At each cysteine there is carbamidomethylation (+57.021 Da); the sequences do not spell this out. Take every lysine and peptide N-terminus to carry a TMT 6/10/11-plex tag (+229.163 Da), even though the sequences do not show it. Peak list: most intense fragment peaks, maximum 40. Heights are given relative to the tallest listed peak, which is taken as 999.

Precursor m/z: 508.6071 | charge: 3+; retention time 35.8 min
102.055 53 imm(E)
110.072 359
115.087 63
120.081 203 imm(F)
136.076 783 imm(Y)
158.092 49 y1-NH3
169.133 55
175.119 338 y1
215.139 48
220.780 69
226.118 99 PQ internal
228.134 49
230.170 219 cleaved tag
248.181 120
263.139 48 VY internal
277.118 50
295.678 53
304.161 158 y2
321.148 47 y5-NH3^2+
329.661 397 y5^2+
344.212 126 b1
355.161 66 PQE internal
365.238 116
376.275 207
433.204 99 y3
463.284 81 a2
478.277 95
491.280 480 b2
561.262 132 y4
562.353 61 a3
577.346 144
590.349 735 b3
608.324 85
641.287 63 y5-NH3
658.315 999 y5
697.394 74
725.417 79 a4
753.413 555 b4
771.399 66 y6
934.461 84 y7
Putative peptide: NFVYLPQEER 99%
Mods: only the fixed ones | Molecular formula: C67[13C]4H107N16[15N]O20 | Monoisotopic mass: 1522.7983 Da | Precursor error: +0.8 ppm | Share of listed intensity explained: 79% | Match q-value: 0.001 | Observed mass: 1522.799 Da

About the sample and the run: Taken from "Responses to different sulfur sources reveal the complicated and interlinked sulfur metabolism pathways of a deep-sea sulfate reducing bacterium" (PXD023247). Origin (species): Oceanidesulfovibrio marinus. Experimental condition: run type: fraction series; strain: CS1; material: cells. Protein digestion was performed with trypsin. Instrument used: Q Exactive Plus. Fragmentation used: HCD.